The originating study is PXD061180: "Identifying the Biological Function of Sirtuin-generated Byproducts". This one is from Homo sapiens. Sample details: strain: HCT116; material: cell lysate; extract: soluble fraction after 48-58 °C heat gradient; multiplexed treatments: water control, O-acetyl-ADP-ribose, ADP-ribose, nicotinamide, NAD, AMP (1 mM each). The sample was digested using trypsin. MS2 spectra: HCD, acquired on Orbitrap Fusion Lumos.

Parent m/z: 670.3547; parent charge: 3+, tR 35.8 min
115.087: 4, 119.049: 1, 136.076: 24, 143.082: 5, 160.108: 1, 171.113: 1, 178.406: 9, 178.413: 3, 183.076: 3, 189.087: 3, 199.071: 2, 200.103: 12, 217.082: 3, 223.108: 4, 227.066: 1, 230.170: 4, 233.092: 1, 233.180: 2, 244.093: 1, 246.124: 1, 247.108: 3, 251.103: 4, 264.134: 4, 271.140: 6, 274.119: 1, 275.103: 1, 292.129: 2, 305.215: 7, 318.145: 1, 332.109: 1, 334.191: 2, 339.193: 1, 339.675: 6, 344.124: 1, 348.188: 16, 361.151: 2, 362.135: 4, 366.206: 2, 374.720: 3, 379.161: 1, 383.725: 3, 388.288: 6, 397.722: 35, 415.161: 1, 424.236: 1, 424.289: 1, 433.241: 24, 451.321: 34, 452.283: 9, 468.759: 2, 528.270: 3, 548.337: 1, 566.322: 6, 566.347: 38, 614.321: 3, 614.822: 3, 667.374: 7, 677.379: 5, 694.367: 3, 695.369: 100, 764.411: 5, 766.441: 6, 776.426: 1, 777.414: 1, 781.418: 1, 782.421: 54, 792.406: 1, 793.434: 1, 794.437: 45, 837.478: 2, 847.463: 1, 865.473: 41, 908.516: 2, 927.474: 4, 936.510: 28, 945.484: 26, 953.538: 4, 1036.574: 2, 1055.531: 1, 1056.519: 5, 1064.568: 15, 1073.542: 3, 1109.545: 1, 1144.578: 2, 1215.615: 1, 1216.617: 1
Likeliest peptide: [+304.2071]-FNEVAAQYSEDK[+304.2071]
Match confidence: 99%
Modified residues: a TMTpro tag on the N-terminus and a TMTpro tag on K12
Chemical formula: C77[13C]14H139N17[15N]4O29
Share of listed intensity explained: 78%
Bonds covered: 10 of 11
From protein: Peptidyl-prolyl cis-trans isomerase NIMA-interacting 4 (PIN4, Q9Y237)
Protein positions: 64-75
Species: Homo sapiens
Neutral mass: 2008.042 Da
Peak assignments: 115.09 is internal AA-28, 136.08 is imm. Y, 143.08 is internal AA, 171.11 is internal VA, 189.09 is internal SE-28, 199.07 is internal SE-18, 200.10 is internal AQ, 217.08 is internal SE, 223.11 is internal YS-28, 233.09 is internal YS-18, 244.09 is internal NE, 251.10 is internal YS, 264.13 is internal QY-28, 271.14 is internal AAQ, 292.13 is internal QY, 305.22 is tag ion, 332.11 is internal SED, 339.19 is y3-18^2, 361.15 is internal QYS-18, 379.16 is internal QYS, 424.29 is a1, 451.32 is y1, 452.28 is b1, 528.27 is y6-18^2, 548.34 is y2-18, 566.32 is b2, 566.35 is y2, 667.37 is a3, 677.38 is y3-18, 695.37 is b3, 764.41 is y4-18, 766.44 is a4, 776.43 is b4-18, 777.41 is b4-17, 782.42 is y4, 794.44 is b4, 837.48 is a5, 847.46 is b5-18, 865.47 is b5, 908.52 is a6, 927.47 is y5-18, 936.51 is b6, 945.48 is y5, 1036.57 is a7, 1055.53 is y6-18, 1056.52 is y6-17, 1064.57 is b7, 1073.54 is y6, 1144.58 is y7, 1215.62 is y8, 1216.62 is y8 isotope